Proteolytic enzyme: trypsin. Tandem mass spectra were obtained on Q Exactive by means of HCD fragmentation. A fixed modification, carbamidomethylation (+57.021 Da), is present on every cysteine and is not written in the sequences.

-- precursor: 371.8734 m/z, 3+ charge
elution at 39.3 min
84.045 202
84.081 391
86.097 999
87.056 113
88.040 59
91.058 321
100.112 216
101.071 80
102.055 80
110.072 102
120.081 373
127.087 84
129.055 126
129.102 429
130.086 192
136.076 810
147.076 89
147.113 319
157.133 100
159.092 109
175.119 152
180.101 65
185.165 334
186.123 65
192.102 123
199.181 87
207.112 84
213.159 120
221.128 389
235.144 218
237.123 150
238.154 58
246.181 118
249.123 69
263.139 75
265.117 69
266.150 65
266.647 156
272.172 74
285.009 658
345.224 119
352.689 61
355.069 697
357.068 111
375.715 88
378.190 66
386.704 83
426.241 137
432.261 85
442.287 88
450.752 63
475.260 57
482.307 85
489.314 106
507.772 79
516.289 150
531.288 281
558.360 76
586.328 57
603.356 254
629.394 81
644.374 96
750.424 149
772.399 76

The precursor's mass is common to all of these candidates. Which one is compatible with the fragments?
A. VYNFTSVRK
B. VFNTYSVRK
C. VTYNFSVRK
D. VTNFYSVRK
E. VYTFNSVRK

Choice E (VYTFNSVRK). The b and y ion matches total 5 for A, 3 for B, 5 for C, 3 for D and 8 for E.

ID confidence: firm, 99%
Assigned peaks:
mz,ion
147.113,y1
489.314,y4
603.356,y5
750.424,y6
375.715,y6 2+
426.241,y7 2+
507.772,y8 2+
263.139,b2
129.102,y1-H2O
130.086,y1-NH3
586.328,y5-NH3
235.144,a2
84.081,K-NH3 immonium
87.056,N immonium
120.081,F immonium
136.076,Y immonium